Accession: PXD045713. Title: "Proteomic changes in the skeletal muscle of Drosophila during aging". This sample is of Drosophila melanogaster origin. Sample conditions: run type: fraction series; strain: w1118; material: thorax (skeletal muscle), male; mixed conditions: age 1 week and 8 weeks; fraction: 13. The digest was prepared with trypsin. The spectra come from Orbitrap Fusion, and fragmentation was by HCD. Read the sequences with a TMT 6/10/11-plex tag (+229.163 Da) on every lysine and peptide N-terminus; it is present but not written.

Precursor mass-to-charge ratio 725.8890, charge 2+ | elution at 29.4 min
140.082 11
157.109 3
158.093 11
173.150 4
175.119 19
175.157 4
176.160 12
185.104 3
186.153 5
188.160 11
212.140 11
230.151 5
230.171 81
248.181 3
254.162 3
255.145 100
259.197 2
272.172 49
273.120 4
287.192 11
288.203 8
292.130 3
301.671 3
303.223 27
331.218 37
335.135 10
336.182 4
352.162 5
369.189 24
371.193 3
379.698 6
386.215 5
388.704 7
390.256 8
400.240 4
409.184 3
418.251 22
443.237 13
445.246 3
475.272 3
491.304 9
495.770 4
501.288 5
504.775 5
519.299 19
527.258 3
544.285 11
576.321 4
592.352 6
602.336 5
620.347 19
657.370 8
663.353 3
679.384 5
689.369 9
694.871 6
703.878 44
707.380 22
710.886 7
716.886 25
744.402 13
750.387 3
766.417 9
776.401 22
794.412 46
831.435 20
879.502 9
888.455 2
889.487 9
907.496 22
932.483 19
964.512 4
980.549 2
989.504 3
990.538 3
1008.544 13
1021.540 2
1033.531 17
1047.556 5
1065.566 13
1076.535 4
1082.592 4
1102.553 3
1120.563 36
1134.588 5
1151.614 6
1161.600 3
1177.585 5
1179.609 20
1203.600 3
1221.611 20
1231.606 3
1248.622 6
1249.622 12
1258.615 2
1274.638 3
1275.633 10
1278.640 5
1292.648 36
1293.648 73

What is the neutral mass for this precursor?
A neutral mass of 1449.763 Da follows from (m/z − 1.00728) × 2.

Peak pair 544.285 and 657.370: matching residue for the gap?
That is a gap of 113.085, so it matches leucine or isoleucine (L/I) (residue mass 113.084).

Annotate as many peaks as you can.
175.119 y1 | 272.172 y2 | 386.215 y3 | 443.237 y4 | 544.285 y5 | 657.370 y6 | 744.402 y7 | 831.435 y8 | 932.483 y9 | 1033.531 y10 | 1120.563 y11 | 331.218 b1 | 418.251 b2 | 519.299 b3 | 620.347 b4 | 707.380 b5 | 794.412 b6 | 907.496 b7 | 1008.544 b8 | 1065.566 b9 | 1179.609 b10 | 157.109 y1-18 | 158.093 y1-17 | 254.162 y2-18 | 255.145 y2-17 | 369.189 y3-17 | 527.258 y5-17 | 1102.553 y11-18 | 400.240 b2-18 | 501.288 b3-18 | 602.336 b4-18 | 689.369 b5-18 | 776.401 b6-18 | 889.487 b7-18 | 990.538 b8-18 | 1047.556 b9-18 | 1161.600 b10-18 | 303.223 a1 | 390.256 a2 | 491.304 a3 | 592.352 a4 | 679.384 a5 | 766.417 a6 | 879.502 a7 | 980.549 a8 | 1151.614 a10 | 716.886 p-18^2+ | 273.120 int. TGN | 230.171 tag ion

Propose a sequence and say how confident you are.
TSTTSSLTGNPR (prob. 99%)

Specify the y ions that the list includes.
y1, y2, y3, y4, y5, y6, y7, y8, y9, y10 and y11.

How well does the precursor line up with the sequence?
Taking 725.8886 as the calculated m/z, the error equals +0.6 ppm.